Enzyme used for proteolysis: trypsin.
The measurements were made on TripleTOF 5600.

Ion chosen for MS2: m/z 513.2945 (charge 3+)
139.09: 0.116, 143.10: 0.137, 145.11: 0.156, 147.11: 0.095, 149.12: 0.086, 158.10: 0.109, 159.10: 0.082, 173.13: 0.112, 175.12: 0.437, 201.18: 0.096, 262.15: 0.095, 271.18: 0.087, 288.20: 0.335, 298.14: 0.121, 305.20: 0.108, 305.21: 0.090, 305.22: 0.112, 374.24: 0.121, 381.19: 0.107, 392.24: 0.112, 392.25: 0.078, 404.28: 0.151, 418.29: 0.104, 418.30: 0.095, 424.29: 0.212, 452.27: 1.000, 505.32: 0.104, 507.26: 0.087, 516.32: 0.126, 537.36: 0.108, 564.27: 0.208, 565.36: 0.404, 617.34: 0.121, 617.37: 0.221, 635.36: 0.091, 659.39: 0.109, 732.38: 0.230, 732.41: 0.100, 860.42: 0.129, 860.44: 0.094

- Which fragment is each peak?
  m/z 175.12: y1 +R
m/z 288.20: y2 +L
m/z 516.32: y4 +VE
m/z 617.37: y5 +T
m/z 732.38: y6 +D
m/z 860.44: y7 +Q
m/z 452.27: b1 +(itraq8)-F
m/z 565.36: b2 +L
m/z 271.18: y2-NH3
m/z 424.29: a1
m/z 537.36: a2
m/z 305.21: intact tag

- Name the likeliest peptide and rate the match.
  - (itraq8)-FLLQDTVELR - 99%

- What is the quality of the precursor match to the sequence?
  The expected m/z is 513.3012, making the error -13.1 ppm.

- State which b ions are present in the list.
  b1 and b2.

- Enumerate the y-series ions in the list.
  y1, y2, y4, y5, y6 and y7.